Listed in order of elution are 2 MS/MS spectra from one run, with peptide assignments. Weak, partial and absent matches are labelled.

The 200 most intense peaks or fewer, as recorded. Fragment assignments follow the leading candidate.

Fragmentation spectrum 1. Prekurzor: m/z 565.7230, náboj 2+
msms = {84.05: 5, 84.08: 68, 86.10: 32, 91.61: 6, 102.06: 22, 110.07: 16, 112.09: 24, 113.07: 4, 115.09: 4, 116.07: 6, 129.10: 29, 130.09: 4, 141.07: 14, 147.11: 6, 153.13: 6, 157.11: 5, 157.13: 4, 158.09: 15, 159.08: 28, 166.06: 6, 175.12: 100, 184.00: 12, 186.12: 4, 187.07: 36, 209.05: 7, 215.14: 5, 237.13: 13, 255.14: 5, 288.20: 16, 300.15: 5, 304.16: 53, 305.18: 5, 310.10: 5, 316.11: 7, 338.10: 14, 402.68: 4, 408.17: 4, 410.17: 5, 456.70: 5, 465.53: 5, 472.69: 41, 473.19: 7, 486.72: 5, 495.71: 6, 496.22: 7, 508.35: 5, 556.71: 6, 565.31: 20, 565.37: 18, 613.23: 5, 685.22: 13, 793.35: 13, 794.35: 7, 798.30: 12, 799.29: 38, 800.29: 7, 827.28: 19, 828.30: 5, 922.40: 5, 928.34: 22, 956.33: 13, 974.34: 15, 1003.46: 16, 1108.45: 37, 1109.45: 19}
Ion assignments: 175.12: y1 +R; 304.16: y2 +E; 793.35: y6; 922.40: y7 +E; 209.05: b2 +GE[Cation:Na]; 338.10: b3 +E; 827.28: b7; 956.33: b8 +E; 157.11: y1-H2O; 158.09: y1-NH3; 310.10: a3; 799.29: a7; 556.71: p-H2O^2; 84.05: imm. E-H2O; 86.10: imm. L/I; 102.06: imm. E; 112.09: imm. R-NH3; 794.35: y6 iso1; 800.29: a7 iso1
Candidates, best first:
* GEELSC[Carbamidomethyl]EER, carrying a sodium ion in place of a proton (+21.982 Da) at an undetermined site (very likely, 90%)

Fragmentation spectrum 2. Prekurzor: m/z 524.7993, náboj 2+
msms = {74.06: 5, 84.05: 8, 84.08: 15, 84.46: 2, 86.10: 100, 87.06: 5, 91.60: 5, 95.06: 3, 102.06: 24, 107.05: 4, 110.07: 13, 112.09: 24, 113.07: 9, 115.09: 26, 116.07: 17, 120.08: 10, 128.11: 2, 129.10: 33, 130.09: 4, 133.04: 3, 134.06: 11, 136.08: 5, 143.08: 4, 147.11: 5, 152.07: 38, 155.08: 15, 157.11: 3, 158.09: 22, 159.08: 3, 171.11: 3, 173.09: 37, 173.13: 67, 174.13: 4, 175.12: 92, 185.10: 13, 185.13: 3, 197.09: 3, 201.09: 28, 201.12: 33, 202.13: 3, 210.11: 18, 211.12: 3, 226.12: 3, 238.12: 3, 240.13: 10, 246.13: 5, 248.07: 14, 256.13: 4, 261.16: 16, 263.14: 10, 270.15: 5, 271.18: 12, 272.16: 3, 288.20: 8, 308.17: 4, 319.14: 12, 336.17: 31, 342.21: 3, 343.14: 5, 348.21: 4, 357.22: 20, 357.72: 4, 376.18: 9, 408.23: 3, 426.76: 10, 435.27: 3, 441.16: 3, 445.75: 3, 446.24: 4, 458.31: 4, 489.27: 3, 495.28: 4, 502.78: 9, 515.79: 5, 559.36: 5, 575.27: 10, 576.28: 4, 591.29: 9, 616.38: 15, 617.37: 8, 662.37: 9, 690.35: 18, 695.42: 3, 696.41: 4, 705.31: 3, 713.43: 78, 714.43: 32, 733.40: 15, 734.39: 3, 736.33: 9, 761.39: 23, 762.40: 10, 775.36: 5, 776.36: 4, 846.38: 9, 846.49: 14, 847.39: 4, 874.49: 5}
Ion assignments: none made
Candidates, best first: unassigned

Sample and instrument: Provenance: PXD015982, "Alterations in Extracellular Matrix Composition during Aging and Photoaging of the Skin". Sample organism: Homo sapiens. enzyme=trypsin. The experiment used LTQ Orbitrap Velos as its mass spectrometer.